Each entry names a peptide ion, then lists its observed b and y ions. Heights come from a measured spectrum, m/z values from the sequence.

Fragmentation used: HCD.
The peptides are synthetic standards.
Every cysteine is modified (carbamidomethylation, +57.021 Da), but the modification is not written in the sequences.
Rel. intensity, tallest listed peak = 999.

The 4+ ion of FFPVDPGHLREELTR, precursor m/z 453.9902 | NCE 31
[
175.1190  20 y1
276.1666  20 y2
295.1441  30 b2
351.8648  30 y8^3+
389.2507  10 y3
403.2229  170 y10^3+
441.5652  20 y11^3+
458.7642  30 y7^2+
506.9390  140 y13^3+
527.2936  30 y8^2+
555.8044  80 y9^2+
604.3307  999 y10^2+
661.8442  170 y11^2+
711.3784  80 y12^2+
]

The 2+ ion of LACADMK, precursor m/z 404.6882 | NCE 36
[
147.1128  500 y1
185.1284  180 b2
278.1533  999 y2
312.6276  10 y5^2+
345.1591  30 b3
393.1802  280 y3
464.2173  230 y4
624.2480  300 y5
695.2851  270 y6
]

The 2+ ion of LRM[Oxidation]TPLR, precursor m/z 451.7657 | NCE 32
[
175.1190  999 y1
259.6414  30 b4^2+
270.1924  150 b2
288.2030  10 y2
308.1678  110 b5^2+
364.7098  20 b6^2+
385.2558  529 y3
395.2236  40 y6^2+
417.2278  30 b3
486.3035  200 y4
518.2755  160 b4
615.3283  30 b5
633.3389  230 y5
728.4124  230 b6
]

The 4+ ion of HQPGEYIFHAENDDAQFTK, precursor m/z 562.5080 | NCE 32
[
147.1128  180 y1
182.0924  20 b3^2+
210.6031  30 b4^2+
248.1605  240 y2
266.1248  999 b2
395.2289  360 y3
420.1990  210 b4
523.2875  280 y4
549.2416  420 b5
555.2618  80 b9^2+
590.7803  30 b10^2+
594.3246  460 y5
638.2836  170 y11^2+
655.3016  110 b11^2+
709.3515  210 y6
711.8179  160 y12^2+
712.3049  430 b6
768.3599  40 y13^2+
769.8366  140 b13^2+
824.3785  90 y7
825.3890  70 b7
827.3500  210 b14^2+
849.8915  60 y14^2+
972.4574  70 b8
1067.4640  30 y9
1138.5011  120 y10
]

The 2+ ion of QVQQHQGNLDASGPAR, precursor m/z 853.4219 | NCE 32
[
175.1190  122 y1
228.1343  149 b2
343.2088  81 y3
356.1928  149 b3
400.2303  149 y4
484.2514  54 b4
487.2623  135 y5
558.2994  810 y6
611.7998  405 y12^2+
621.3104  189 b5
673.3264  216 y7
675.8291  67 y13^2+
730.8475  310 b14^2+
739.8584  149 y14^2+
749.3689  81 b6
786.4105  122 y8
789.3926  175 y15^2+
806.3904  40 b7
900.4534  162 y9
920.4333  27 b8
957.4749  999 y10
1033.5173  27 b9
1085.5334  661 y11
1148.5443  81 b10
1219.5814  27 b11
1222.5923  635 y12
1350.6509  175 y13
1478.7095  95 y14
]

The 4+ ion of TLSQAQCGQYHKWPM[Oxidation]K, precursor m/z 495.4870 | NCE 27
[
147.1128  90 y1
215.1390  390 b2
294.1482  30 y2
302.1711  40 b3
353.1913  20 y5^2+
391.2010  260 y3
397.5307  30 y9^3+
421.7207  20 y6^2+
430.2296  170 b4
450.8742  70 y10^3+
493.5604  30 y11^3+
501.2667  170 b5
503.2524  60 y7^2+
517.2395  30 y12^3+
559.9257  20 y13^3+
567.2817  30 y8^2+
577.2803  80 y4
588.9363  170 y14^3+
595.7924  500 y9^2+
629.3253  100 b6
675.8077  999 y10^2+
705.3752  60 y5
739.8370  180 y11^2+
775.3556  599 y12^2+
839.3849  20 y13^2+
842.4341  40 y6
882.9009  20 y14^2+
1005.4975  30 y7
]

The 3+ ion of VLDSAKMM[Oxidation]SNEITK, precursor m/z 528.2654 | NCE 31
[
147.1128  140 y1
213.1598  220 b2
248.1605  270 y2
328.1867  10 b3
361.2445  60 y3
549.2701  170 y9^2+
584.7887  110 y10^2+
628.3047  260 y11^2+
668.3178  20 b12^2+
685.8182  999 y12^2+
691.3621  100 y6
742.3602  370 y13^2+
838.3975  130 y7
969.4380  210 y8
1097.5330  40 y9
]

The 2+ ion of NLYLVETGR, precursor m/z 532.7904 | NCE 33
[
175.1190  130 y1
228.1343  250 b2
232.1404  10 y2
333.1881  130 y3
391.1976  270 b3
462.2307  220 y4
504.2816  20 b4
561.2991  509 y5
674.3832  669 y6
732.3926  10 b6
837.4465  999 y7
950.5306  20 y8
]

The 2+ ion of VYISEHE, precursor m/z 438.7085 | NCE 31
[
263.1390  260 b2
285.1194  999 y2
414.1619  140 y3
501.1940  599 y4
614.2780  669 y5
777.3414  320 y6
]

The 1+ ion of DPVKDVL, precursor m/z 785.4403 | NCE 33
[
213.0870  549 b2
312.1554  619 b3
440.2504  779 b4
474.2922  999 y4
555.2773  889 b5
573.3607  100 y5
654.3457  759 b6
670.4134  460 y6
]

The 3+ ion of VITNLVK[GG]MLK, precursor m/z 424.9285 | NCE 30
[
147.1128  250 y1
213.1598  270 b2
260.1969  160 y2
314.2074  40 b3
366.7255  20 y5^2+
391.2374  240 y3
423.2675  30 y6^2+
428.2504  260 b4
530.8128  60 y8^2+
541.3344  180 b5
587.3549  30 y9^2+
633.3752  999 y4
732.4437  470 y5
845.5277  330 y6
959.5707  150 y7
1060.6183  70 y8
]

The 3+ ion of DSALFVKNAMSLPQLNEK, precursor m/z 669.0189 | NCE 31
[
147.1128  39 y1
203.0663  53 b2
274.1034  118 b3
276.1554  26 y2
364.7005  355 y6^2+
387.1874  92 b4
390.1983  92 y3
473.7533  39 b9^2+
503.2824  131 y4
534.2559  92 b5
631.3409  92 y5
633.3243  79 b6
686.8663  53 y12^2+
687.8579  26 b13^2+
728.3937  999 y6
736.4005  26 y13^2+
809.9347  39 y14^2+
841.4778  53 y7
866.4767  26 y15^2+
875.4622  66 b8
928.5098  210 y8
946.4993  145 b9
1059.5503  53 y9
1077.5398  13 b10
1130.5874  39 y10
1164.5718  26 b11
1244.6304  39 y11
]

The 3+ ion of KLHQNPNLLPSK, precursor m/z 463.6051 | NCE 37
[
147.1128  190 y1
190.1263  30 b3^2+
234.1448  320 y2
242.1863  20 b2
254.1555  20 b4^2+
311.1770  70 b5^2+
331.1976  999 y3
359.7034  60 b6^2+
379.2452  80 b3
384.7343  50 y7^2+
416.7249  70 b7^2+
444.2816  160 y4
473.2669  40 b8^2+
507.3038  80 b4
557.3657  60 y5
621.3467  120 b5
671.4086  80 y6
768.4614  40 y7
832.4424  40 b7
945.5265  20 b8
]

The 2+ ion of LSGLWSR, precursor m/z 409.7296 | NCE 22
[
175.1190  20 y1
201.1234  390 b2
258.1448  70 b3
262.1510  60 y2
353.1876  20 y6^2+
371.2289  30 b4
448.2303  370 y3
557.3082  10 b5
561.3143  80 y4
618.3358  999 y5
705.3679  899 y6
]